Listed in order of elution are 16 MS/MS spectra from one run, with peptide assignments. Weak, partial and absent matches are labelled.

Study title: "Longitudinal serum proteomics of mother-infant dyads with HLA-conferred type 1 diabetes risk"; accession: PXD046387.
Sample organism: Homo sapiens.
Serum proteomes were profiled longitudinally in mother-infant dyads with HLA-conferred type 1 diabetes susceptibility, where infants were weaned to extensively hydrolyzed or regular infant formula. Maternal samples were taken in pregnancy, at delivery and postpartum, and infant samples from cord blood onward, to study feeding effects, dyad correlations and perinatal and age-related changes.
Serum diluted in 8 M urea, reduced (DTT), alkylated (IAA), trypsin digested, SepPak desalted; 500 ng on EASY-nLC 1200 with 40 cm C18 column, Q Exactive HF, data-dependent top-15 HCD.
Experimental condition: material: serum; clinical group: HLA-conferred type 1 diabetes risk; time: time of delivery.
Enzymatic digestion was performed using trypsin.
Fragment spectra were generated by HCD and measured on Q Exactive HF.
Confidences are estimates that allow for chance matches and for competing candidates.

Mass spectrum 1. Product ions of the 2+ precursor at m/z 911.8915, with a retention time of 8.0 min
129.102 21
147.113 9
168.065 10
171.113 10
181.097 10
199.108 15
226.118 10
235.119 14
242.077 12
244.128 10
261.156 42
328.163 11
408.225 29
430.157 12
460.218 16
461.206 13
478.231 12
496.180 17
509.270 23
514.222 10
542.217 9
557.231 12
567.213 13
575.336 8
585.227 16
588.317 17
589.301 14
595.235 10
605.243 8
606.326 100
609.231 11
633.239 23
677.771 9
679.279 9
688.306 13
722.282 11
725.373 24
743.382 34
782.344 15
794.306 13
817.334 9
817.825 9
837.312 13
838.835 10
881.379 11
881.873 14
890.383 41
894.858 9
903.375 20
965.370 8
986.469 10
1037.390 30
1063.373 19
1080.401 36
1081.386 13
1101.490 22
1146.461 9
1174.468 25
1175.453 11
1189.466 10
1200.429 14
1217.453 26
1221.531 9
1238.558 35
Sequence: [+43.0058]-TDTSHHDQDHPTFNK
ID confidence: 0.90
Molecular formula: C75H107N25O29
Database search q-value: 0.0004
Annotation: 129.102 [y(1)-H2O+]; 147.113 [y(1)+]; 171.113 [int PT-CO]; 181.097 [int PT-H2O]; 199.108 [int PT]; 235.119 [int HP]; 242.077 [b(2)-H2O+]; 244.128 [y(2)-NH3+]; 261.156 [y(2)+]; 408.225 [y(3)+]; 430.157 [b(4)-H2O+]; 460.218 [int PTFN]; 496.180 [int HDQD]; 509.270 [y(4)+]; 557.231 [a(5)+]; 567.213 [b(5)-H2O+]; 585.227 [b(5)+]; 588.317 [y(5)-H2O+]; 589.301 [y(5)-NH3+]; 606.326 [y(5)+]; 609.231 [b(10)++]; 688.306 [y(11)++]; 722.282 [b(6)+]; 725.373 [y(6)-H2O+]; 743.382 [y(6)+]; 782.344 [y(13)++]; 837.312 [b(7)+]; 838.835 [b(14)++]; 903.375 [parent-NH3++]; 965.370 [b(8)+]; 986.469 [y(8)+]; 1063.373 [b(9)-NH3+]; 1080.401 [b(9)+]; 1101.490 [y(9)+]; 1189.466 [a(10)+]; 1200.429 [b(10)-NH3+]; 1217.453 [b(10)+]; 1221.531 [y(10)-NH3+]; 1238.558 [y(10)+]

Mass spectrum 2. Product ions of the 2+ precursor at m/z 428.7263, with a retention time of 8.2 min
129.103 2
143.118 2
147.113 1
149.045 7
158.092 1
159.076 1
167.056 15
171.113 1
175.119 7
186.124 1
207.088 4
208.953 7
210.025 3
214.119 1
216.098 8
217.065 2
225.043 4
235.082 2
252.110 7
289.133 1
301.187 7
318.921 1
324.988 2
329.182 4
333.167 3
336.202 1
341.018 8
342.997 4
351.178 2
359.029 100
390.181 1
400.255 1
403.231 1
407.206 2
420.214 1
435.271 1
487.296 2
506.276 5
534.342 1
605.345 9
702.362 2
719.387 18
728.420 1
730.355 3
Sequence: HNVVTMR
ID confidence: 0.99
Molecular formula: C35H61N13O10S
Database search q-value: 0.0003
Annotation: 158.092 [y(1)-NH3+]; 175.119 [y(1)+]; 235.082 [b(2)-NH3+]; 252.110 [b(2)+]; 289.133 [y(2)-NH3+]; 333.167 [b(3)-H2O+]; 351.178 [b(3)+]; 390.181 [y(3)-NH3+]; 407.206 [y(3)+]; 420.214 [parent-NH3++]; 506.276 [y(4)+]; 605.345 [y(5)+]; 702.362 [y(6)-NH3+]; 719.387 [y(6)+]

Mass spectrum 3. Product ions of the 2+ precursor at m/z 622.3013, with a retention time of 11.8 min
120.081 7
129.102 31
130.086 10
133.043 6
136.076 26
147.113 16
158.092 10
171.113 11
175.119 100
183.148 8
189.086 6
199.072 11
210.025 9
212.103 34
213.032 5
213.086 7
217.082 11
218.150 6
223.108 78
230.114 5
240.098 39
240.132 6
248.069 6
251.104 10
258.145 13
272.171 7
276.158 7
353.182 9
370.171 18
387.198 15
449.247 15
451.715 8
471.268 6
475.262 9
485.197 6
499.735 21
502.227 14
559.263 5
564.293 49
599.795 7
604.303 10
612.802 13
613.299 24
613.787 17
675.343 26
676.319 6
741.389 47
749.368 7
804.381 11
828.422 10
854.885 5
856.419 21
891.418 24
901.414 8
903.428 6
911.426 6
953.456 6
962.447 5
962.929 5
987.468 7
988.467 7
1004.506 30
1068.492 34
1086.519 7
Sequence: QE[-18.0106]LSEAEQATR
ID confidence: 0.90
Molecular formula: C50H82N16O21
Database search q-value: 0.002
Annotation: 158.092 [y(1)-NH3+]; 175.119 [y(1)+]; 212.103 [a(2)+]; 240.098 [b(2)+]; 353.182 [b(3)+]; 475.262 [y(4)+]; 604.303 [y(5)+]; 613.299 [parent-H2O++]; 613.787 [parent-NH3++]; 675.343 [y(6)+]; 804.381 [y(7)+]; 891.418 [y(8)+]; 987.468 [y(9)-NH3+]; 988.467 [y(9)-NH3+ 13C]; 1004.506 [y(9)+]

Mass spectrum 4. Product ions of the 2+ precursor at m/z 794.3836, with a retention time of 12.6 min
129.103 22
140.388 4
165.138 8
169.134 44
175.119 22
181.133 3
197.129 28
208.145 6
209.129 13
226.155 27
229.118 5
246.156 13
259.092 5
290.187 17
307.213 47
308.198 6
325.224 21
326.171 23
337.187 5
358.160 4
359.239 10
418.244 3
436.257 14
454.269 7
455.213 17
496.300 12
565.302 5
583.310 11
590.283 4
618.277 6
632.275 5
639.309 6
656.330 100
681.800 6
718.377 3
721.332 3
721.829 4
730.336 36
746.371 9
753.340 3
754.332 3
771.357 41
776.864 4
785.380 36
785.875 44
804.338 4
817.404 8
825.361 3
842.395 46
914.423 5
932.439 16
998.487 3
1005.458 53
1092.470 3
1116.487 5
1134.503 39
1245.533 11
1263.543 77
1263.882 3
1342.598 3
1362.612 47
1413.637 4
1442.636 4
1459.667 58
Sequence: KPVEEYAN[+0.9840]C[+57.0215]HLAR
ID confidence: 0.99
Molecular formula: C68H106N20O22S
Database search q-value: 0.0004
Annotation: 169.134 [int PV-CO]; 175.119 [y(1)+]; 197.129 [int PV]; 208.145 [b(2)-H2O+]; 209.129 [b(2)-NH3+]; 226.155 [b(2)+]; 229.118 [int VE]; 246.156 [y(2)+]; 259.092 [int EE]; 307.213 [b(3)-H2O+]; 308.198 [b(3)-NH3+]; 325.224 [b(3)+]; 326.171 [int PVE]; 358.160 [int VEE]; 359.239 [y(3)+]; 436.257 [b(4)-H2O+]; 454.269 [b(4)+]; 455.213 [int PVEE]; 496.300 [y(4)+]; 565.302 [b(5)-H2O+]; 583.310 [b(5)+]; 618.277 [int PVEEY]; 632.275 [y(10)++]; 639.309 [y(5)-NH3+]; 656.330 [y(5)+]; 718.377 [a(6)+]; 721.332 [y(12)-H2O++]; 721.829 [y(12)-NH3++]; 730.336 [y(12)++]; 746.371 [b(6)+]; 754.332 [y(6)-NH3+]; 771.357 [y(6)+]; 785.380 [parent-H2O++]; 785.875 [parent-NH3++]; 817.404 [b(7)+]; 825.361 [y(7)-NH3+]; 842.395 [y(7)+]; 914.423 [b(8)-H2O+]; 932.439 [b(8)+]; 1005.458 [y(8)+]; 1092.470 [b(9)+]; 1116.487 [y(9)-H2O+]; 1134.503 [y(9)+]; 1245.533 [y(10)-H2O+]; 1263.543 [y(10)+]; 1362.612 [y(11)+]; 1413.637 [b(12)+]; 1442.636 [y(12)-NH3+]; 1459.667 [y(12)+]

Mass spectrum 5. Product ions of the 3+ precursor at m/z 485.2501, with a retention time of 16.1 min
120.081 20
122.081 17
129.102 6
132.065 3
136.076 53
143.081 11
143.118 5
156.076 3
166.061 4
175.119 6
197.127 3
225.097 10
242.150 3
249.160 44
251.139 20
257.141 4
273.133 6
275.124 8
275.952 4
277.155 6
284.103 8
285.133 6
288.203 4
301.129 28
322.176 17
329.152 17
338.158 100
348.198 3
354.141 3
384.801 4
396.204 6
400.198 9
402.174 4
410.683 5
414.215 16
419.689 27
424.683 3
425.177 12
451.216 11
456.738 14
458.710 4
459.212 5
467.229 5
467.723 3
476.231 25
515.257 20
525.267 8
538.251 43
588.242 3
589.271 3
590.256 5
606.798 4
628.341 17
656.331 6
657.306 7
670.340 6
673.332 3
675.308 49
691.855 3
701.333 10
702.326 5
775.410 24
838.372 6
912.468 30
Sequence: AAVYHHFISD[-18.0106]GVR
ID confidence: 0.60
Next best: AAVYHHFIS[-18.0106]DGVR 0.25
The fragments leave the site open.
Annotation for the first candidate: 120.081 [F immonium]; 136.076 [Y immonium]; 143.081 [b(2)+]; 175.119 [y(1)+]; 242.150 [b(3)+]; 400.198 [int VYH]; 456.738 [y(8)++]; 515.257 [y(5)+]; 525.267 [y(9)++]; 606.798 [y(10)++]; 628.341 [y(6)+]; 656.331 [y(11)++]; 691.855 [y(12)++]; 775.410 [y(7)+]; 912.468 [y(8)+]

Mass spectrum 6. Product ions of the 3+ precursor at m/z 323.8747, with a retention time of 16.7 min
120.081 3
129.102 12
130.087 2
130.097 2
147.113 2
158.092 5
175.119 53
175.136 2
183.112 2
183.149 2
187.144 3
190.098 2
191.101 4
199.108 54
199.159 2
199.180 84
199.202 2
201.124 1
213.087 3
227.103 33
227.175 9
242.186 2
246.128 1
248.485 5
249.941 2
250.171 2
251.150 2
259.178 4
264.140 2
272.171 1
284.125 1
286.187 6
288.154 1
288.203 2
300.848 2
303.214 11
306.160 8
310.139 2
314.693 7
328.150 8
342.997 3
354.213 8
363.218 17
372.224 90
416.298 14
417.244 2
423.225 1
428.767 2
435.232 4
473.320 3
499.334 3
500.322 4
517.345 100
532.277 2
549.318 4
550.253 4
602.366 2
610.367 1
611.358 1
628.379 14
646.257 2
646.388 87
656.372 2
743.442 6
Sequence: LLPETLKR
ID confidence: 0.99
Molecular formula: C44H80N12O12
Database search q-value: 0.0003
Annotation: 158.092 [y(1)-NH3+]; 175.119 [y(1)+]; 199.108 [int PE-CO]; 199.180 [a(2)+]; 227.103 [int PE]; 227.175 [b(2)+]; 242.186 [int LK]; 248.485 [y(6)+++]; 250.171 [y(4)-H2O++]; 259.178 [y(4)++]; 286.187 [y(2)-NH3+]; 303.214 [y(2)+]; 310.139 [int PET-H2O]; 314.693 [y(5)-H2O++]; 328.150 [int PET]; 363.218 [y(6)-H2O++]; 372.224 [y(6)++]; 416.298 [y(3)+]; 428.767 [y(7)++]; 499.334 [y(4)-H2O+]; 500.322 [y(4)-NH3+]; 517.345 [y(4)+]; 628.379 [y(5)-H2O+]; 646.388 [y(5)+]; 743.442 [y(6)+]

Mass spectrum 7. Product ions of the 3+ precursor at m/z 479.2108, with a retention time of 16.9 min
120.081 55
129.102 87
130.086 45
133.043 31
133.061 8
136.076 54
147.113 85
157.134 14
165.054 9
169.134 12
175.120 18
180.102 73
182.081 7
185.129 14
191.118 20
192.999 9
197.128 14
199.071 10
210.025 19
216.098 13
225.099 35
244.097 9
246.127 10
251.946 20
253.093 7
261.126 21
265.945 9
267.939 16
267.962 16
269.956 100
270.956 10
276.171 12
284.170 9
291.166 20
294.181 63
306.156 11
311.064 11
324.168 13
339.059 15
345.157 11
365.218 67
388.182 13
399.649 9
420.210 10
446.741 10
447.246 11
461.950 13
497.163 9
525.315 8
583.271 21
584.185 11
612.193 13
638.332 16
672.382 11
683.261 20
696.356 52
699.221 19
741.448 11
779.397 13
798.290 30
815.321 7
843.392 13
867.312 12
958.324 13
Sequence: VSHS[+27.9949]EDDC[+57.0215]LAFK
ID confidence: 0.80
Annotation: 120.081 [F immonium]; 129.102 [y(1)-H2O+]; 130.086 [y(1)-NH3+]; 133.043 [C(cam) immonium]; 147.113 [y(1)+]; 276.171 [y(2)-H2O+]; 294.181 [y(2)+]; 306.156 [b(3)-H2O+]; 324.168 [b(3)+]; 345.157 [int C[+57.0215]LA]; 365.218 [y(3)+]; 399.649 [b(7)++]; 497.163 [int HS[+27.9949]ED]; 638.332 [y(5)+]; 683.261 [b(6)+]; 798.290 [b(7)+]; 958.324 [b(8)+]

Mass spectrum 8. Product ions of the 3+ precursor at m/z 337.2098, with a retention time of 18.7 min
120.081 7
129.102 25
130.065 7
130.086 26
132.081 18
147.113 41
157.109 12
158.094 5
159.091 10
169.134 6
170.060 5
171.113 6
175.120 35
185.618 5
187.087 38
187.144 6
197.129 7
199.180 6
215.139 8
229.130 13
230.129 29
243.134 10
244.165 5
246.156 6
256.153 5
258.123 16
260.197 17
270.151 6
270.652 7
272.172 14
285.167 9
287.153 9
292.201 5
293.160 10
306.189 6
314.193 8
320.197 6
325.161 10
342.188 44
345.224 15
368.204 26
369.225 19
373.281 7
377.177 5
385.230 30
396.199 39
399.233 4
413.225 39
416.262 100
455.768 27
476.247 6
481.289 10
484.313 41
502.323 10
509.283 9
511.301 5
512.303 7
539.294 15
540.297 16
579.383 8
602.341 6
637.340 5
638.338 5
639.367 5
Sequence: RQGALE[-18.0106]LIK
ID confidence: 0.85
Molecular formula: C45H80N14O12
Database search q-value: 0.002
Annotation: 129.102 [y(1)-H2O+]; 130.086 [y(1)-NH3+]; 147.113 [y(1)+]; 187.144 [y(3)++]; 260.197 [y(2)+]; 285.167 [b(2)+]; 314.193 [a(3)+]; 325.161 [b(3)-NH3+]; 342.188 [b(3)+]; 373.281 [y(3)+]; 385.230 [a(4)+]; 396.199 [b(4)-NH3+]; 413.225 [b(4)+]; 484.313 [y(4)+]; 509.283 [b(5)-NH3+]; 579.383 [y(5)-H2O+]; 637.340 [b(6)+]

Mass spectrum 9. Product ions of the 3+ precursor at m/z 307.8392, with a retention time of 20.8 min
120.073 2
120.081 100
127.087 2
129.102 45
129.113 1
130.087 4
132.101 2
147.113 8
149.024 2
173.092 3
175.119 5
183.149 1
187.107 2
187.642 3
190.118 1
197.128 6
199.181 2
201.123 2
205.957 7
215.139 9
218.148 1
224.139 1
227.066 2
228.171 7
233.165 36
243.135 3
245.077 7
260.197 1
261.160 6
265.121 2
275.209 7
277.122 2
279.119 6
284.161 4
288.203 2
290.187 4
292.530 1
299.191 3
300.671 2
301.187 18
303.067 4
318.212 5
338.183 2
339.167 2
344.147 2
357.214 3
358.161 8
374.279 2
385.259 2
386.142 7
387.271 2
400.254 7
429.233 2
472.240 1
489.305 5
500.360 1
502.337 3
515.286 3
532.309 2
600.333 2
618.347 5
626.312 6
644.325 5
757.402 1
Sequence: no peptide assigned

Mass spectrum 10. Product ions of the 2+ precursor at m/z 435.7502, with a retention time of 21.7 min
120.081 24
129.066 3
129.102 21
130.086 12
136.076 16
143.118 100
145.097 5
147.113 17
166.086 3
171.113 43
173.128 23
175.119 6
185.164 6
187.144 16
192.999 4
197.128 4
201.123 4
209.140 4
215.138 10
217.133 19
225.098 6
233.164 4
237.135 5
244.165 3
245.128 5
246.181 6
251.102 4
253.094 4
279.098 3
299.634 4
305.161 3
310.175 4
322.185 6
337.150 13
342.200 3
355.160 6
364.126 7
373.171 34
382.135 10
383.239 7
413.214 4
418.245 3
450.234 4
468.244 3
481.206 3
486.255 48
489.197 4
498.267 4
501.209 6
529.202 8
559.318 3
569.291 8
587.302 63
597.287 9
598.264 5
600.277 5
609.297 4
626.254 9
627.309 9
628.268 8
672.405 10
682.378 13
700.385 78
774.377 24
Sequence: AVLTID[-18.0106]EK
ID confidence: 0.60
Next best: AVLTIDE[-18.0106]K 0.25
The fragments leave the site open.
Annotation for the first candidate: 129.102 [y(1)-H2O+]; 130.086 [y(1)-NH3+]; 143.118 [a(2)+]; 147.113 [y(1)+]; 171.113 [b(2)+]; 187.144 [int LT-CO]; 197.128 [int LT-H2O]; 215.138 [int LT]; 355.160 [y(3)-H2O+]; 373.171 [y(3)+]; 468.244 [y(4)-H2O+]; 486.255 [y(4)+]; 569.291 [y(5)-H2O+]; 587.302 [y(5)+]; 682.378 [y(6)-H2O+]; 700.385 [y(6)+]

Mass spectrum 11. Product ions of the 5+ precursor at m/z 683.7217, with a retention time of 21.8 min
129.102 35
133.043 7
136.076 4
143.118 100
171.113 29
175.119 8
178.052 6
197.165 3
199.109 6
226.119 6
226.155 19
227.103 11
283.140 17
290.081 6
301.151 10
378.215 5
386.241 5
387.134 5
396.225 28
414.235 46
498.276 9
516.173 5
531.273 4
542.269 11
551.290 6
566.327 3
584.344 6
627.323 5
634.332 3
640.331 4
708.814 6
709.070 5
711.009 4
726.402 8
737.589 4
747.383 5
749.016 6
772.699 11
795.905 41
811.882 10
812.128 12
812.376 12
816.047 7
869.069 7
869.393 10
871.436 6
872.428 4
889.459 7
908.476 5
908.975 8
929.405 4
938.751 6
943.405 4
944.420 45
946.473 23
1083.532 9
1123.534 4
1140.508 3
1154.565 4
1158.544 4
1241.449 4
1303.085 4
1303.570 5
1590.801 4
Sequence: AVGDKLPEC[+57.0215]EADD[-18.0106]GC[+57.0215]PKPPEIAHGYVEHSVR
ID confidence: 0.40
Next best: AVGDKLPEC[+57.0215]EAD[-18.0106]DGC[+57.0215]PKPPEIAHGYVEHSVR 0.40
The fragments leave the site open.
Annotation for the first candidate: 133.043 [C(cam) immonium]; 136.076 [Y immonium]; 143.118 [a(2)+]; 171.113 [b(2)+]; 175.119 [y(1)+]; 199.109 [int PE-CO]; 226.155 [int PK]; 227.103 [int PE]; 290.081 [int EC[+57.0215]]; 301.151 [int GDK]; 387.134 [int PEC[+57.0215]]; 414.235 [int GDKL]; 498.276 [y(4)+]; 516.173 [int PEC[+57.0215]E]; 542.269 [y(9)++]; 566.327 [b(6)-H2O+]; 584.344 [b(6)+]; 627.323 [y(5)+]; 634.332 [y(11)++]; 726.402 [y(6)+]; 747.383 [y(13)++]; 749.016 [y(20)+++]; 772.699 [y(21)+++]; 795.905 [y(14)++]; 869.069 [y(23)+++]; 871.436 [y(7)-H2O+]; 872.428 [y(7)-NH3+]; 889.459 [y(7)+]; 908.476 [y(16)++]; 908.975 [y(16)++ 13C]; 944.420 [y(25)+++]; 946.473 [y(8)+]; 1083.532 [y(9)+]; 1154.565 [y(10)+]; 1158.544 [y(21)++]; 1303.085 [y(23)++]; 1590.801 [y(14)+]

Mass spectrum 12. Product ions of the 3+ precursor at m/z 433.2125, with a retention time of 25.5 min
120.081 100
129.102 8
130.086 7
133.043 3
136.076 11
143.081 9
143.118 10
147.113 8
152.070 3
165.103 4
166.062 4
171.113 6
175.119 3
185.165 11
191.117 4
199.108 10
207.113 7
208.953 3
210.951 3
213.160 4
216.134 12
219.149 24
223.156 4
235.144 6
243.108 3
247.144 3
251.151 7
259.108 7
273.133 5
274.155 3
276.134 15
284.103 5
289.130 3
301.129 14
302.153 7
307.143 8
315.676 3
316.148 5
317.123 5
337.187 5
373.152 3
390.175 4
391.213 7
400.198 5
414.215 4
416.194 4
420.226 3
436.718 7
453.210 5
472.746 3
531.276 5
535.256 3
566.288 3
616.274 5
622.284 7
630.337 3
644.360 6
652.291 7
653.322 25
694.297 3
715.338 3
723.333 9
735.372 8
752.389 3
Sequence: FVYH[+15.9949]LSDLC[+57.0215]K
ID confidence: 0.55
Annotation: 120.081 [F immonium]; 129.102 [y(1)-H2O+]; 130.086 [y(1)-NH3+]; 133.043 [C(cam) immonium]; 136.076 [Y immonium]; 147.113 [y(1)+]; 219.149 [a(2)+]; 247.144 [b(2)+]; 273.133 [b(4)-H2O++]; 289.130 [y(2)-H2O+]; 307.143 [y(2)+]; 316.148 [int LSD]; 416.194 [int VYH[+15.9949]]; 420.226 [y(3)+]; 535.256 [y(4)+]; 622.284 [y(5)+]; 735.372 [y(6)+]

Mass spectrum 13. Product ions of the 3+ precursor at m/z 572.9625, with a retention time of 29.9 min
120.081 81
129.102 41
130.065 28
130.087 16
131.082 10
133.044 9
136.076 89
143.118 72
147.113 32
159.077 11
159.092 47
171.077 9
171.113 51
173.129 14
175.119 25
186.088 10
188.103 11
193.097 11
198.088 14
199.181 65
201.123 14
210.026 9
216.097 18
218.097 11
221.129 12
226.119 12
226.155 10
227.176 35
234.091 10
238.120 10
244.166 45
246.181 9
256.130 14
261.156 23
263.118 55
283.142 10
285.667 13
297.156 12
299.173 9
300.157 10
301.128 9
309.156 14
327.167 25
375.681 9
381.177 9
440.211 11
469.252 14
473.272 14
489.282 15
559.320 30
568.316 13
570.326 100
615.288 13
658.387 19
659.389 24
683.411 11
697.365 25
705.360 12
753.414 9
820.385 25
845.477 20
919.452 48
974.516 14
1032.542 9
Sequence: NTVNWYQQLPGTAPK
ID confidence: 0.99
Molecular formula: C78H117N21O23
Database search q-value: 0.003
Annotation: 129.102 [y(1)-H2O+]; 130.087 [y(1)-NH3+]; 136.076 [Y immonium]; 147.113 [y(1)+]; 159.092 [W immonium]; 188.103 [a(2)+]; 198.088 [b(2)-H2O+]; 216.097 [b(2)+]; 226.155 [y(2)-H2O+]; 238.120 [int PGT-H2O]; 244.166 [y(2)+]; 256.130 [int PGT]; 285.667 [y(6)++]; 297.156 [b(3)-H2O+]; 327.167 [int PGTA]; 473.272 [y(5)+]; 570.326 [y(6)+]; 615.288 [b(5)+]; 683.411 [y(7)+]

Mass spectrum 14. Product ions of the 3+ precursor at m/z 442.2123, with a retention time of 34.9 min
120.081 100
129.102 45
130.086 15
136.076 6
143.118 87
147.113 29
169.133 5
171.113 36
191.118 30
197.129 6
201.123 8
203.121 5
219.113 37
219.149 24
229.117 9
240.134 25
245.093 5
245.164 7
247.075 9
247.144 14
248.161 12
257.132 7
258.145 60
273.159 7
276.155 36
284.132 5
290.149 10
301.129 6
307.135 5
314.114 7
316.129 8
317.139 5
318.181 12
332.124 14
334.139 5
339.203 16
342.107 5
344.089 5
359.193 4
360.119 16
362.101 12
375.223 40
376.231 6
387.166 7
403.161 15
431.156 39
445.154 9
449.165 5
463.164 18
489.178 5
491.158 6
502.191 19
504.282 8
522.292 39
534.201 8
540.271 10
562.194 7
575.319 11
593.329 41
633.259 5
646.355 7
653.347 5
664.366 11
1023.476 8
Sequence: AVMD[-18.0106]DFAAFVEK
ID confidence: 0.45
Next best: AVMDD[-18.0106]FAAFVEK 0.45
The fragments leave the site open.
Annotation for the first candidate: 120.081 [F immonium]; 129.102 [y(1)-H2O+]; 130.086 [y(1)-NH3+]; 143.118 [a(2)+]; 147.113 [y(1)+]; 171.113 [b(2)+]; 191.118 [int FA-CO]; 201.123 [int VE-CO]; 219.113 [int FA]; 219.149 [int FV-CO]; 229.117 [int VE]; 247.144 [int FV]; 258.145 [y(2)-H2O+]; 276.155 [y(2)+]; 290.149 [int FAA]; 318.181 [int AFV]; 334.139 [int DFA]; 344.089 [int MD[-18.0106]D]; 360.119 [int D[-18.0106]DF]; 375.223 [y(3)+]; 431.156 [int D[-18.0106]DFA]; 491.158 [int MD[-18.0106]DF]; 504.282 [y(4)-H2O+]; 522.292 [y(4)+]; 575.319 [y(5)-H2O+]; 593.329 [y(5)+]; 646.355 [y(6)-H2O+]; 664.366 [y(6)+]; 1023.476 [y(9)+]

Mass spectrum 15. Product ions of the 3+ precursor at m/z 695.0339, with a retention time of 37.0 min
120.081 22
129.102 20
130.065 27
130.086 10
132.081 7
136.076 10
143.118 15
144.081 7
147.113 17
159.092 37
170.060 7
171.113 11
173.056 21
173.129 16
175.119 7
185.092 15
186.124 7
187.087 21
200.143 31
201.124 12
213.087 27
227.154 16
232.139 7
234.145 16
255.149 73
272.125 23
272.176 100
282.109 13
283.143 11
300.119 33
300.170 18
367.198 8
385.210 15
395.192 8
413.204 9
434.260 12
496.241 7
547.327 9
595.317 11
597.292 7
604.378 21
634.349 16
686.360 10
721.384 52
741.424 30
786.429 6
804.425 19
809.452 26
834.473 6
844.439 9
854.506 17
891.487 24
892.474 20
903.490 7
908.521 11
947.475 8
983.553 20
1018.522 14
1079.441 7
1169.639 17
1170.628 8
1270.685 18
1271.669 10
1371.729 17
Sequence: WLPDSLTTWEIHGLSLSK
ID confidence: 0.99
Molecular formula: C97H147N23O28
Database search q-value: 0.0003
Annotation: 129.102 [y(1)-H2O+]; 130.086 [y(1)-NH3+]; 147.113 [y(1)+]; 159.092 [W immonium]; 234.145 [y(2)+]; 272.176 [a(2)+]; 282.109 [int PDS-H2O]; 300.119 [int PDS]; 300.170 [b(2)+]; 413.204 [int LPDS]; 434.260 [y(4)+]; 595.317 [y(16)+++]; 604.378 [y(6)+]; 686.360 [y(12)++]; 741.424 [y(7)+]; 786.429 [y(14)++]; 854.506 [y(8)+]; 892.474 [y(16)++]; 983.553 [y(9)+]; 1169.639 [y(10)+]; 1270.685 [y(11)+]; 1371.729 [y(12)+]

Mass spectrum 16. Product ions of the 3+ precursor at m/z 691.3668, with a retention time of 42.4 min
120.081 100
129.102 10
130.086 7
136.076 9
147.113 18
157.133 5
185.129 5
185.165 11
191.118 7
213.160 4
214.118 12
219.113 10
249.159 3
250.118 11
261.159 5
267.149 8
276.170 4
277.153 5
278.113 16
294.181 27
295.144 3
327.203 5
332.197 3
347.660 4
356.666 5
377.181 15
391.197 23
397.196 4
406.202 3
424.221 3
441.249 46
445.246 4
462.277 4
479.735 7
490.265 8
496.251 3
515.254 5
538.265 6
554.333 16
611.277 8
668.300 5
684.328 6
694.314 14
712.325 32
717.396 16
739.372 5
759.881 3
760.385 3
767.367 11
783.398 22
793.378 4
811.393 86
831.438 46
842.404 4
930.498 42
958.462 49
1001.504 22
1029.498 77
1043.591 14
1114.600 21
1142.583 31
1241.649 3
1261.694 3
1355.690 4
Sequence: [-18.0106]-ELDRDTVFALVNYIFFK
ID confidence: 0.65
Annotation: 120.081 [F immonium]; 129.102 [y(1)-H2O+]; 130.086 [y(1)-NH3+]; 136.076 [Y immonium]; 147.113 [y(1)+]; 157.133 [int AL-CO]; 185.129 [int AL]; 185.165 [int LV-CO]; 191.118 [int FA-CO]; 213.160 [int LV]; 214.118 [int VN]; 219.113 [int FA]; 250.118 [int NY-CO]; 261.159 [int IF]; 267.149 [int FF-CO]; 276.170 [y(2)-H2O+]; 277.153 [y(2)-NH3+]; 278.113 [int NY]; 294.181 [y(2)+]; 295.144 [int FF]; 327.203 [int LVN]; 332.197 [int FAL]; 347.660 [b(6)-H2O++]; 356.666 [b(6)++]; 377.181 [int VNY]; 391.197 [int NYI]; 397.196 [b(7)-H2O++]; 406.202 [b(7)++]; 424.221 [y(3)-NH3+]; 441.249 [y(3)+]; 479.735 [b(8)++]; 490.265 [int LVNY]; 496.251 [b(4)+]; 515.254 [b(9)++]; 538.265 [int NYIF]; 554.333 [y(4)+]; 611.277 [b(5)+]; 684.328 [a(6)+]; 694.314 [b(6)-H2O+]; 712.325 [b(6)+]; 717.396 [y(5)+]; 759.881 [b(13)++]; 760.385 [b(13)++ 13C]; 783.398 [a(7)+]; 793.378 [b(7)-H2O+]; 811.393 [b(7)+]; 831.438 [y(6)+]; 930.498 [y(7)+]; 958.462 [b(8)+]; 1001.504 [a(9)+]; 1029.498 [b(9)+]; 1043.591 [y(8)+]; 1142.583 [b(10)+]; 1241.649 [b(11)+]; 1261.694 [y(10)+]; 1355.690 [b(12)+]